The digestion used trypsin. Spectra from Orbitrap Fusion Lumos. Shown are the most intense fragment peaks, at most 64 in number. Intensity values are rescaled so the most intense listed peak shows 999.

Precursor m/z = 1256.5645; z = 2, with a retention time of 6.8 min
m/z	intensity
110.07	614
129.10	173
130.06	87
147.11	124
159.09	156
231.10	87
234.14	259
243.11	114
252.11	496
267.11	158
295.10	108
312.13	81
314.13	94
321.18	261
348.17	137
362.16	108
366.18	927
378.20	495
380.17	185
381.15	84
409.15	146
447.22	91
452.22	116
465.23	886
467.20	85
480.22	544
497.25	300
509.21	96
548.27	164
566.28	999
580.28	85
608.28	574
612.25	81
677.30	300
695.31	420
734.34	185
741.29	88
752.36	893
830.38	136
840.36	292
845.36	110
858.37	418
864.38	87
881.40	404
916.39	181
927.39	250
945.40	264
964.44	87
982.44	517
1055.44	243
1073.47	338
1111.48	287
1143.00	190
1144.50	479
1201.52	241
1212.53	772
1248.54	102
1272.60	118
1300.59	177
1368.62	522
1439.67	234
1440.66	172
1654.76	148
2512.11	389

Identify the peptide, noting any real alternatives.
VEHNQSYSQAGVTETEWTSGSSK
Posterior probability: 99%

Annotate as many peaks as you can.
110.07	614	H immonium
129.10	173	y1-H2O
130.06	87	none
147.11	124	y1
159.09	156	W immonium
231.10	87	int TE
234.14	259	y2
243.11	114	int NQ
252.11	496	int HN
267.11	158	int EH
295.10	108	none
312.13	81	none
314.13	94	none
321.18	261	y3
348.17	137	b3-H2O
362.16	108	none
366.18	927	b3
378.20	495	y4
380.17	185	int HNQ
381.15	84	int EHN
409.15	146	none
447.22	91	y5-H2O
452.22	116	a4
465.23	886	y5
467.20	85	none
480.22	544	b4
497.25	300	none
509.21	96	int EHNQ
548.27	164	y6-H2O
566.28	999	y6
580.28	85	a5
608.28	574	b5
612.25	81	none
677.30	300	b6-H2O
695.31	420	b6
734.34	185	y7-H2O
741.29	88	none
752.36	893	y7
830.38	136	a7
840.36	292	b7-H2O
845.36	110	none
858.37	418	b7
864.38	87	y8-NH3
881.40	404	y8
916.39	181	none
927.39	250	b8-H2O
945.40	264	b8
964.44	87	y9-H2O
982.44	517	y9
1055.44	243	b9-H2O
1073.47	338	b9
1111.48	287	y10
1143.00	190	none
1144.50	479	b10
1201.52	241	b11
1212.53	772	y11
1248.54	102	none
1272.60	118	a12
1300.59	177	b12
1368.62	522	y13
1439.67	234	y14
1440.66	172	none
1654.76	148	y16
2512.11	389	precursor

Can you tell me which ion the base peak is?
The m/z 566.28 peak is y6, meaning the last 6 residues (TSGSSK), charge 1+.

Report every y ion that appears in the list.
y1, y2, y3, y4, y5, y6, y7, y8, y9, y10, y11, y13, y14 and y16.

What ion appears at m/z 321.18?
The peak at m/z 321.18 is assigned to y3, which represents the last 3 residues (SSK), charge 1+.